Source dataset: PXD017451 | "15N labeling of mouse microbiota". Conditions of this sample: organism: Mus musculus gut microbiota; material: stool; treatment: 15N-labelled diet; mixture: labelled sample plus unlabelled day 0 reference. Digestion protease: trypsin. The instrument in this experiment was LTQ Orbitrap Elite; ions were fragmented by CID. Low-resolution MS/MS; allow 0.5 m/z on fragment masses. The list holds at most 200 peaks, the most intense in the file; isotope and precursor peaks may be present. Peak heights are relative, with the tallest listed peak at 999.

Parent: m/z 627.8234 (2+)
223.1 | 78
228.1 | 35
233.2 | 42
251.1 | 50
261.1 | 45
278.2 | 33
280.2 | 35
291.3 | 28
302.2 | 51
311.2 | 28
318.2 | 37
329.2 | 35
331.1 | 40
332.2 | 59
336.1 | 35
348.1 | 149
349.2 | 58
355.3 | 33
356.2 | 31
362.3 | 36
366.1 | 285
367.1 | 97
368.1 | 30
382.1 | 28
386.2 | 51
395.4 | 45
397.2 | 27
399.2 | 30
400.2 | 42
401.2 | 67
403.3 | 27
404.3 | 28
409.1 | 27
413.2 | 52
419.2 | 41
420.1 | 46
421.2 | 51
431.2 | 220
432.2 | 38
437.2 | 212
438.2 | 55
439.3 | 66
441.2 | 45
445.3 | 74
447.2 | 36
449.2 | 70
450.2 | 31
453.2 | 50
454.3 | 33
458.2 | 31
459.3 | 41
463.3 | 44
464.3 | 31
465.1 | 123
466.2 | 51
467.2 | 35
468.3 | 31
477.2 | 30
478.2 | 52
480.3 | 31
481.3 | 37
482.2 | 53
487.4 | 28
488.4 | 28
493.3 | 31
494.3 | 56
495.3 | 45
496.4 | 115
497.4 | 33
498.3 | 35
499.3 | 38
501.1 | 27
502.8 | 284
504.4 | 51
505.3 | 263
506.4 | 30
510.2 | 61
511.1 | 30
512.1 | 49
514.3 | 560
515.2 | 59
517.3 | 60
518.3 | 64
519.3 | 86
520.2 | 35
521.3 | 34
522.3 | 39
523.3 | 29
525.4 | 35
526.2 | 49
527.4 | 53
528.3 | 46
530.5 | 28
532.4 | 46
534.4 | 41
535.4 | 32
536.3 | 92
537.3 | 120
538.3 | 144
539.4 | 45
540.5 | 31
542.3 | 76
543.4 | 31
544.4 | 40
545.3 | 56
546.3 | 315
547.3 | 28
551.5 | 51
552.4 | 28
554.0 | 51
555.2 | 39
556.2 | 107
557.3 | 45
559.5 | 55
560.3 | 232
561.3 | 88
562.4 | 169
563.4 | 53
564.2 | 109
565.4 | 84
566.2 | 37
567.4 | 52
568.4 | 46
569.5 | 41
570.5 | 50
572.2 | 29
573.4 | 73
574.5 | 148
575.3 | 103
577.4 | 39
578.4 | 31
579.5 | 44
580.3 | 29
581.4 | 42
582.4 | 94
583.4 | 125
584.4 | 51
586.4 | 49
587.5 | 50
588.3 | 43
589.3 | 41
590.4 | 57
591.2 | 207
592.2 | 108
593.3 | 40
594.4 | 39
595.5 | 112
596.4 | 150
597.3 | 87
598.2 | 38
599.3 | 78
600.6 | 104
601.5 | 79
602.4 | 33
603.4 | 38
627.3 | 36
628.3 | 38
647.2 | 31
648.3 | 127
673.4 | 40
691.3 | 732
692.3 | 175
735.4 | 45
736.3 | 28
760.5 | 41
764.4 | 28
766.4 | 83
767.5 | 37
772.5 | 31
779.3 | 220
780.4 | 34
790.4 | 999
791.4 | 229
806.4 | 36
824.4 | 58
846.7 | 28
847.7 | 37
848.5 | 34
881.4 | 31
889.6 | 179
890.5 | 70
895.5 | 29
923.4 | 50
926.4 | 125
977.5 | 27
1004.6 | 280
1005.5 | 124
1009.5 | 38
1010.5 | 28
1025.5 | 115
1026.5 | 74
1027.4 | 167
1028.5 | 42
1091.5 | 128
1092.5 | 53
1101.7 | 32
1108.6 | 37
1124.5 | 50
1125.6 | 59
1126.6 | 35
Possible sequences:
1. YSDVVMEVGKK, confident, 99%
Modified residues: none
Formula: C55H91N13O18S
Monoisotopic mass: 1253.6326 Da
Matched intensity: 37%
Bonds covered: 9 of 10
Specificity: one end was not made by the enzyme
Residues the ladder does not order: G9-K10
Assigned peaks:
ion	m/z
a2	223.1
b2	251.1
y3	332.2
b3-H2O	348.1
b3	366.1
b3 13C	367.1
y4	431.2
y4 13C	432.2
a4	437.2
b4-H2O	447.2
b4	465.1
b4 13C	466.2
y9++	502.8
y5-H2O	542.3
y10++	546.3
y5	560.3
y5 13C	561.3
b5	564.2
y6-H2O	673.4
y6	691.3
y6 13C	692.3
y7	790.4
y7 13C	791.4
b7	824.4
y8	889.6
y8 13C	890.5
b8	923.4
y9	1004.6
y9 13C	1005.5
y10	1091.5
y10 13C	1092.5
b10	1108.6